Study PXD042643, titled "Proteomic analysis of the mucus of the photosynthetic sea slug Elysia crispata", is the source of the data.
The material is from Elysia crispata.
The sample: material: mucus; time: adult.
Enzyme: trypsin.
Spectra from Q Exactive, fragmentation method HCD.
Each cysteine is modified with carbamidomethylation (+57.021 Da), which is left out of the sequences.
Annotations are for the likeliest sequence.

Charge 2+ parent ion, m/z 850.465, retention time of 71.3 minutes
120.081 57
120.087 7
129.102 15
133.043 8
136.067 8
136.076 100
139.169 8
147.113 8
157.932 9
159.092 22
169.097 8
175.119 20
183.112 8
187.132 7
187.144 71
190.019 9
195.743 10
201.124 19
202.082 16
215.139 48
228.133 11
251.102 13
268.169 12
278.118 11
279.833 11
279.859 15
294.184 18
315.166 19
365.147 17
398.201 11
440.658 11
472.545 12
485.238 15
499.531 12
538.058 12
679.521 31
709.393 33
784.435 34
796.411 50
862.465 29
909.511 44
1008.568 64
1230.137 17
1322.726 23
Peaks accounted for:
| m/z | ion |
|---|---|
| 147.113 | y1 |
| 294.184 | y2 |
| 709.393 | y7 |
| 796.411 | y8 |
| 909.511 | y9 |
| 1008.568 | y10 |
| 1322.726 | y13 |
| 215.139 | b2 |
| 129.102 | y1-H2O |
| 187.144 | a2 |
| 183.112 | internal LS-H2O |
| 201.124 | internal LS |
| 202.082 | internal SN |
| 228.133 | internal NI |
| 251.102 | internal YS |
| 315.166 | internal SNI |
| 365.147 | internal YSN |
| 120.081 | imm(F) |
| 136.076 | imm(Y) |
Ranking:
* TLYSNIVLSGGSTLFK (very high)
Theoretical neutral mass: 1698.9192 Da
Intensity explained: 65%
Species: Elysia crispata
Order taken from the database: T1-L2, S4-I6, G10-L14